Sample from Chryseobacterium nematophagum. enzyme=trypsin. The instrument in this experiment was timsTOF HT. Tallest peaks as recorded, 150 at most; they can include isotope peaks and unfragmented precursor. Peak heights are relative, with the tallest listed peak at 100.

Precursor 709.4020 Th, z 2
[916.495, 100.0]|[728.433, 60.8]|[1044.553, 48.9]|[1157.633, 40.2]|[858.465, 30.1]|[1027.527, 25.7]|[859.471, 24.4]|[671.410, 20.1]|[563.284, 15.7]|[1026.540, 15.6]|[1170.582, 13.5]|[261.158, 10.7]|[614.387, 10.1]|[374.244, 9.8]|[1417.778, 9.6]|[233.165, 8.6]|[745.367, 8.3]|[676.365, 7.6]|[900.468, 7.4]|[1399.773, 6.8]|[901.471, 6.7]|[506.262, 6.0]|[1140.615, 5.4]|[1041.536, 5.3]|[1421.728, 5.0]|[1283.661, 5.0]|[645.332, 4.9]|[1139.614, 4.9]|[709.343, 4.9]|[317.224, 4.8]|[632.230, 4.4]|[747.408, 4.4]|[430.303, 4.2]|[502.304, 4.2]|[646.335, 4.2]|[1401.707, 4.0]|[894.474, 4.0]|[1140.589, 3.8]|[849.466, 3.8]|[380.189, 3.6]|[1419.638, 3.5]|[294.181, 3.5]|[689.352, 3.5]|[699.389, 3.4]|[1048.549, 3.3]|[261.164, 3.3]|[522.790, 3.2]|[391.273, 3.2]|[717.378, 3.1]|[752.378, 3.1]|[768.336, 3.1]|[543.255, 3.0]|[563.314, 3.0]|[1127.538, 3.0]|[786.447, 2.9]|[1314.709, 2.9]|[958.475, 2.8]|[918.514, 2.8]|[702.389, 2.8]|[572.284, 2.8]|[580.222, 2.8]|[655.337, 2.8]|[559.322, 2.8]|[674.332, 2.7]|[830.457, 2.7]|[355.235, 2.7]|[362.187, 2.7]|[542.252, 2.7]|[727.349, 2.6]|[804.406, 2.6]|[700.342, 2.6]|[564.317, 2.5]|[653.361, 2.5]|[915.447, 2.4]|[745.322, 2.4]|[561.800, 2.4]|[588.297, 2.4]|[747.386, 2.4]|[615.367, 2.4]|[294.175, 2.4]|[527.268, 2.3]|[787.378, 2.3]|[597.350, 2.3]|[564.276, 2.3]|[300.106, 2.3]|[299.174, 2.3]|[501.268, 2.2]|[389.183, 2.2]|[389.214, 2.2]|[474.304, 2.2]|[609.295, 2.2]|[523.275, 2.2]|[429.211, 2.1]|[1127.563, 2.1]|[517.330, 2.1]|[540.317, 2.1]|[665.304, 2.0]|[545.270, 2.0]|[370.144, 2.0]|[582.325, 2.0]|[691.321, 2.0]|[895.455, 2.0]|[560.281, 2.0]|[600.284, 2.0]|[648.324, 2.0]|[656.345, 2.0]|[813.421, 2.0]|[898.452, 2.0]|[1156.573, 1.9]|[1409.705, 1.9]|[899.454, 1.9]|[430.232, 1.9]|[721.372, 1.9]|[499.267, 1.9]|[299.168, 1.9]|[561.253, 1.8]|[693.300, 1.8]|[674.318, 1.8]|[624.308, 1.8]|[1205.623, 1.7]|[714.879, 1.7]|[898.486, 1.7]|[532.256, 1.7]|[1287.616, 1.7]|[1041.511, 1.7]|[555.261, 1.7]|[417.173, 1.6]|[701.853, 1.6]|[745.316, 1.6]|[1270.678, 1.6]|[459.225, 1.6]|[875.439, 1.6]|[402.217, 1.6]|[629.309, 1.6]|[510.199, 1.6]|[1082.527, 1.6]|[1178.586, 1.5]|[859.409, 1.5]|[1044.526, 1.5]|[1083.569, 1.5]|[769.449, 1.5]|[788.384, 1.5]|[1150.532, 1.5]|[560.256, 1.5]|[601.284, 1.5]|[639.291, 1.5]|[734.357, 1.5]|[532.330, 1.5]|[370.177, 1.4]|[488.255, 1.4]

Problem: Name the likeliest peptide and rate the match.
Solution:
* LFLQGMGGPSIGIK: very strong

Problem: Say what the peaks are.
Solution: 430.303: y4, 517.330: y5, 614.387: y6, 671.410: y7, 728.433: y8, 916.495: y10, 1044.553: y11, 1157.633: y12, 261.158: b2, 374.244: b3, 502.304: b4, 559.322: b5, 747.386: b7, 804.406: b8, 898.486: y10-H2O, 1026.540: y11-H2O, 1027.527: y11-NH3, 1139.614: y12-H2O, 1140.615: y12-NH3, 787.378: b8-NH3, 1083.569: b11-H2O, 1140.589: b12-H2O, 233.165: a2, 474.304: a4, 1417.778: precursor, 788.384: b8-NH3 13C

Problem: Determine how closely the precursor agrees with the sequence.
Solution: Calculated m/z: 709.3972; error: +6.7 ppm.

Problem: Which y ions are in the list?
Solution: y4, y5, y6, y7, y8, y10, y11 and y12.

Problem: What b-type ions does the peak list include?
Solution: b2, b3, b4, b5, b7 and b8.